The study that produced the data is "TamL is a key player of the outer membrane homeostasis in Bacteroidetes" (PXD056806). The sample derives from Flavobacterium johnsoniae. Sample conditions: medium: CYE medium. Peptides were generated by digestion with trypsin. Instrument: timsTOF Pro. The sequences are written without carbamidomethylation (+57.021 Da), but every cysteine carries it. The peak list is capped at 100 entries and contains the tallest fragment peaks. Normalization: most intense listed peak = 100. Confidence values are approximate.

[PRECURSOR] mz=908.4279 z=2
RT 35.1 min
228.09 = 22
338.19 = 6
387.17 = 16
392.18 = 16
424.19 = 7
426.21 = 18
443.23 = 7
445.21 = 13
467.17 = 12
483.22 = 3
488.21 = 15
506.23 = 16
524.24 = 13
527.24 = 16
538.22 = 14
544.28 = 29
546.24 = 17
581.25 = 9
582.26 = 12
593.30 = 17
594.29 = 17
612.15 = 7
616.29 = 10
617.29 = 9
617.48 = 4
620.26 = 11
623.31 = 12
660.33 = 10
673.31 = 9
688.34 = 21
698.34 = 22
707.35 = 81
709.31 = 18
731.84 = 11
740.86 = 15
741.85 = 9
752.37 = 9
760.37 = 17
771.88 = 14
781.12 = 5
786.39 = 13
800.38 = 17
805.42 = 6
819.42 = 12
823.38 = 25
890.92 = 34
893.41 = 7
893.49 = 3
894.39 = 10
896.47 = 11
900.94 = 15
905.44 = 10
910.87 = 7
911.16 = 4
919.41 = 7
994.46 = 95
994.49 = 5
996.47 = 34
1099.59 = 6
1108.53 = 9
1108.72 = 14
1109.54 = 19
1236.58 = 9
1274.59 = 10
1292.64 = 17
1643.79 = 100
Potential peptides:
1. TAYSTGGAITN(+0.98)AYTNGPR [very likely, 90%]
Theoretical neutral mass: 1814.8435 Da
Precursor mass error: -1.2 ppm
Cleavages seen: 10 of 17
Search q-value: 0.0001
Species: Flavobacterium johnsoniae
Measured neutral mass: 1814.841 Da
Peak annotations: 443.23 [y4], 544.28 [y5], 707.35 [y6], 893.41 [y8], 994.46 [y9], 1292.64 [y13], 740.86 [y15^2], 1643.79 [y16], 524.24 [b5], 581.25 [b6], 709.31 [b8], 426.21 [y4-17], 760.37 [y7-18], 688.34 [y14-18^2], 731.84 [y15-18^2], 506.23 [b5-18], 620.26 [b7-18], 905.44 [b10-18]